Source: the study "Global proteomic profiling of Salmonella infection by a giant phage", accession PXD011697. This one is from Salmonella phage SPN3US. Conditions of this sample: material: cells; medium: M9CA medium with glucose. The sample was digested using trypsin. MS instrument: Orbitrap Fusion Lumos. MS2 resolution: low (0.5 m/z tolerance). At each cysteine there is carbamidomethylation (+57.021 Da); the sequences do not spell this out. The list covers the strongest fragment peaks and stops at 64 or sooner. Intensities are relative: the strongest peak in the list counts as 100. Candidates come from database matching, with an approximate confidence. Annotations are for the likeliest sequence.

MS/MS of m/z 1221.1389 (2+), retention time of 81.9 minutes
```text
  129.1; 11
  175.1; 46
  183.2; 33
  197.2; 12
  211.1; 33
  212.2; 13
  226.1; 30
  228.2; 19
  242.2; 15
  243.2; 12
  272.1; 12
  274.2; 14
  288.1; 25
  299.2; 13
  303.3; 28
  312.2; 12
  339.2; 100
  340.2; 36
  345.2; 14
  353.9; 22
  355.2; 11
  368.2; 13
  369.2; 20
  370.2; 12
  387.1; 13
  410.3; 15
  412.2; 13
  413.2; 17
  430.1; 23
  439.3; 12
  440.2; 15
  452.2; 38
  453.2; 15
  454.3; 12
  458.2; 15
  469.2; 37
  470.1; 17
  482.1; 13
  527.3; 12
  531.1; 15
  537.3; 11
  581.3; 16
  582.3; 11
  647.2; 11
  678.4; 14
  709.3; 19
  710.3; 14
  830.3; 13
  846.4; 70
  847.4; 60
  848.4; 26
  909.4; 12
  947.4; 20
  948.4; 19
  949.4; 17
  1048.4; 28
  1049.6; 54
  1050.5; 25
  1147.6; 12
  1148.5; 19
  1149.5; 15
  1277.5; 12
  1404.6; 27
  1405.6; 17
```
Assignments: 175.1 is y_1; 288.1 is y_2; 531.1 is y_4; 678.4 is y_5; 846.4 is y_7; 947.4 is y_8; 1048.4 is y_9; 1147.6 is y_10; 272.1 is b_3; 387.1 is b_4; 458.2 is b_5; 909.4 is b_9; 369.2 is b_4-H2O; 440.2 is b_5-H2O; 1148.5 is b_12-H2O; 1277.5 is b_13-NH3; 430.1 is a_5; 527.3 is a_6; 1149.5 is b_12-H2O+i
Top hit: LGTDAPLQLEGAQVTTPAFNELR - near certain
PTMs: none
Theoretical neutral mass: 2440.2598 Da
Precursor error: +1.4 ppm
Explained intensity: 29%
Backbone bonds with an ion: 12 of 22
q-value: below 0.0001